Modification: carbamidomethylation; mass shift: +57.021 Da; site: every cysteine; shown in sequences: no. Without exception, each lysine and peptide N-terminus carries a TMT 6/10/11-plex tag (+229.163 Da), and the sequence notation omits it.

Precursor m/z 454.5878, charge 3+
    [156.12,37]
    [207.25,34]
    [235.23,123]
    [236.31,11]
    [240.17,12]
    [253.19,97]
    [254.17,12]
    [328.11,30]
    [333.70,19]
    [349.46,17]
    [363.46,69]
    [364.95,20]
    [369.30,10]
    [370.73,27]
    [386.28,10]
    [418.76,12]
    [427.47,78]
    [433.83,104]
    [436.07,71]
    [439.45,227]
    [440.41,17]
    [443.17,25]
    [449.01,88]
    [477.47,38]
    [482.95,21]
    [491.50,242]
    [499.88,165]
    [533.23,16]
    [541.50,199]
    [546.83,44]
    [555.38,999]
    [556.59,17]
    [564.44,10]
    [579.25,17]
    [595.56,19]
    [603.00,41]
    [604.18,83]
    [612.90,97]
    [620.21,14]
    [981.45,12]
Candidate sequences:
1) RPLEQQQPH 0.99
PTMs: only the fixed ones | Formula: C56[13C]4H97N18[15N]O17 | Monoisotopic mass: 1360.7414 Da | Precursor mass error: +0.1 ppm | Backbone bonds with an ion: 5 of 8 | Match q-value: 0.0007 | Source protein: LIM and SH3 domain protein 1 (LASP1, Q14847) | Neutral mass: 1360.742 Da | Termini: one end was not made by the enzyme
Identified fragments: 156.12 is y1 | 235.23 is y2-H2O | 253.19 is y2 | 363.46 is b4^2+ | 427.47 is b5^2+ | 449.01 is p-H2O^3+ | 491.50 is b6^2+ | 555.38 is b7^2+ | 604.18 is b8^2+

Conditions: Organism of origin: Homo sapiens. Peptides were produced with trypsin as the protease. The fragments were produced by CID. MS2 resolution: low (0.5 m/z tolerance).